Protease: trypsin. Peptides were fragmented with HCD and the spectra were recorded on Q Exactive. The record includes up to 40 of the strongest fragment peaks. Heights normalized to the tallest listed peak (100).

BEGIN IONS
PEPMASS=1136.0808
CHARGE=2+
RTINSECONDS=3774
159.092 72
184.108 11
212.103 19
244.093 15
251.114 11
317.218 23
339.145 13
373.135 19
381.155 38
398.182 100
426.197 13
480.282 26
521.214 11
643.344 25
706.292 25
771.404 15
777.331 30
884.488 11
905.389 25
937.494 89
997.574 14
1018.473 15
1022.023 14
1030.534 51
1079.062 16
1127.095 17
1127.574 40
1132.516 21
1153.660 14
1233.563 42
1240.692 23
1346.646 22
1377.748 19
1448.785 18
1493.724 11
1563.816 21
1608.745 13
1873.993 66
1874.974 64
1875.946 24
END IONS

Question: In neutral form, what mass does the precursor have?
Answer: Neutral mass = 2 × (m/z − 1.00728) = 2270.147 Da.

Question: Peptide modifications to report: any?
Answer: No modifications to list.

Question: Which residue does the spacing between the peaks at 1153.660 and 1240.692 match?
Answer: The observed gap, 87.032, agrees with the residue mass of serine (S), 87.032.

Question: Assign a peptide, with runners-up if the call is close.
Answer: NPWPNVDAHSGVLLQYYGLK, probability 0.99

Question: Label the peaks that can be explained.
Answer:
159.092,immonium W
184.108,a2
212.103,b2
317.218,y3
381.155,b3-NH3
398.182,b3
426.197,internal PNVD
480.282,y4
643.344,y5
771.404,y6
884.488,y7
937.494,y17(2+)
997.574,y8
1022.023,y18-NH3(2+)
1030.534,y18(2+)
1079.062,y19(2+)
1127.574,precursor-NH3(2+)
1153.660,y10
1240.692,y11
1377.748,y12
1448.785,y13
1563.816,y14
1873.993,y17
Likely interfering peptide: NEEYEDFLTNLQAGGAGEC[+57.0215]R (2+), giving b2 244.093, b3 373.135, y4 521.214, y7 706.292, y8 777.331, y9 905.389, y10 1018.473, y11 1132.516, y12 1233.563, y13 1346.646, y14 1493.724, y15 1608.745